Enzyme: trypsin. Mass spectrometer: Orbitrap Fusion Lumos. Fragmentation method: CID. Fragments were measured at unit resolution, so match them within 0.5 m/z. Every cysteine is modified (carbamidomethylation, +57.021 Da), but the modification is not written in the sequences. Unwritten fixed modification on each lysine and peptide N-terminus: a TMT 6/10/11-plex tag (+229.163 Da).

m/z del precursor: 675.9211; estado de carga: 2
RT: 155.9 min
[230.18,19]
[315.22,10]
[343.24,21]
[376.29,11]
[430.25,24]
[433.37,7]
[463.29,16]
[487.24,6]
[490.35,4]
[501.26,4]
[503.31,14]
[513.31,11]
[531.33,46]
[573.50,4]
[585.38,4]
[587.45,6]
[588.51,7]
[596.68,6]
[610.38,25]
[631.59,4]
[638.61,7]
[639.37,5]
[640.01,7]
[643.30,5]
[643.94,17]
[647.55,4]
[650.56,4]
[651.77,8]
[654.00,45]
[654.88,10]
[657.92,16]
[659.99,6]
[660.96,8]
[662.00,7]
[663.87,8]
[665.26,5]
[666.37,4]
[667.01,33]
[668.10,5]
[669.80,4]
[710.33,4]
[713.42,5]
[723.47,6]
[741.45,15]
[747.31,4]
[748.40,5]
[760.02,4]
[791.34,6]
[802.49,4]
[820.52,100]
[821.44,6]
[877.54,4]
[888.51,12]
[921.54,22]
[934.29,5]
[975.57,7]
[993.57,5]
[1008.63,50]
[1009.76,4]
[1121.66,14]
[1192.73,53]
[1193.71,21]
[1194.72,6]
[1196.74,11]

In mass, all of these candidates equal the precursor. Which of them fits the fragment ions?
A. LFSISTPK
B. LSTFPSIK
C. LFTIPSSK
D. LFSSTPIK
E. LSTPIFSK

LSTPIFSK, labeled E.

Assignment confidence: high
Peak labels: 315.22 -> a1+ | 343.24 -> b1+ | 376.29 -> y1+ | 430.25 -> b2+ | 463.29 -> y2+ | 503.31 -> a3+ | 513.31 -> b3-H2O+ | 531.33 -> b3+ | 610.38 -> y3+ | 667.01 -> parent-H2O++ | 713.42 -> a5+ | 741.45 -> b5+ | 802.49 -> y5-H2O+ | 820.52 -> y5+ | 821.44 -> y5+ isotope | 888.51 -> b6+ | 921.54 -> y6+ | 975.57 -> b7+ | 1008.63 -> y7+ | 1009.76 -> y7+ isotope